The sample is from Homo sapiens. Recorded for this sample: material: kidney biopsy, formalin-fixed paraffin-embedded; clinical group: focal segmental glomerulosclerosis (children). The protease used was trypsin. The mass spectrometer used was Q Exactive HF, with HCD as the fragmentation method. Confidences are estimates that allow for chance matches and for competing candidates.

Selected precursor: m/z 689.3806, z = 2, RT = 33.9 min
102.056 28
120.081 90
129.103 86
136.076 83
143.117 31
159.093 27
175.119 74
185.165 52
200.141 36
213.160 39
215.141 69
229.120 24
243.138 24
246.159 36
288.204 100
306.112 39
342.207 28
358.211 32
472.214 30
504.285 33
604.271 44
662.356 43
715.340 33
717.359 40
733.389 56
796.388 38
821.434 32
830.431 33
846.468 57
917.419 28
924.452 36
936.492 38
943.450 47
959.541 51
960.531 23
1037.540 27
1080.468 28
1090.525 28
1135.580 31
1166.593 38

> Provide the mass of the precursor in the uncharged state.
1376.747 Da, from (m/z − 1.00728) × 2.

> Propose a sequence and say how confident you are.
TGM(ox)ILLAGEITSR
Conf.: confident

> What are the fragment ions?
mz,ion
102.056,imm(E)
175.119,y1
306.112,b3
662.356,y6
733.389,y7
846.468,y8
959.541,y9
Probable co-eluting peptide: RAEDGSVIDYELIDQDAR/3 at m/z 689.01, with y2 246.159, b4 472.214, y5 604.271, b7 715.340, y6 717.359, b9 943.450